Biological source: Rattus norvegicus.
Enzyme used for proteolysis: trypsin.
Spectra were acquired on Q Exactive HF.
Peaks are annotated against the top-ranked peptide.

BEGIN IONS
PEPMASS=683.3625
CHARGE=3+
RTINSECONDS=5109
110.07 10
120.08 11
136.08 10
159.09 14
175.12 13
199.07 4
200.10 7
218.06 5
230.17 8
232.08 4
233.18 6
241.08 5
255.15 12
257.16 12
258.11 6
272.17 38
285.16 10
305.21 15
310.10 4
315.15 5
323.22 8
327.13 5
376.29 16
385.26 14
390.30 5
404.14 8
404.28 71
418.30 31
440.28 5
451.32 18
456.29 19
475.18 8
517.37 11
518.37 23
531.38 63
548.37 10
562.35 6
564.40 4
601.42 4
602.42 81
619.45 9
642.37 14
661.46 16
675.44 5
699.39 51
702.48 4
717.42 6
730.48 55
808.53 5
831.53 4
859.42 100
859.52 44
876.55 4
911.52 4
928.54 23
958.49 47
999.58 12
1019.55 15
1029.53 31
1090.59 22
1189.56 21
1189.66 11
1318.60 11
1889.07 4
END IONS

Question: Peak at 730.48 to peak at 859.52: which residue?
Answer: The gap equals 129.04 and corresponds to glutamate (E), which has a residue mass of 129.04.

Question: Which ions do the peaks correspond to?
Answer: 175.12 is y1 +R, 272.17 is y2 +P, 385.26 is y3 +L, 456.29 is y4 +A, 642.37 is y5 +W, 699.39 is y6 +G, 859.42 is y7 +C(cam), 958.49 is y8 +V, 1029.53 is y9 +A, 1189.56 is y10 +C(cam), 1318.60 is y11 +E, 418.30 is b1 +(tmtpro)-L, 531.38 is b2 +L, 602.42 is b3 +A, 730.48 is b4 +Q, 859.52 is b5 +E, 1019.55 is b6 +C(cam), 1090.59 is b7 +A, 1189.66 is b8 +V, 255.15 is y2-17, 390.30 is a1, 702.48 is a4, 831.53 is a5, 200.10 is int. AQ, 218.06 is int. C(cam)G, 232.08 is int. C(cam)A, 258.11 is int. QE, 315.15 is int. GWA, 404.14 is int. C(cam)GW, 475.18 is int. C(cam)GWA, 159.09 is imm. W, 305.21 is tag ion

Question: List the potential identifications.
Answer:
* (tmtpro)-LLAQEC(cam)AVC(cam)GWALPR | almost certain

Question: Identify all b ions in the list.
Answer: b1, b2, b3, b4, b5, b6, b7 and b8.

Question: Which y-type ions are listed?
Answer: y1, y2, y3, y4, y5, y6, y7, y8, y9, y10 and y11.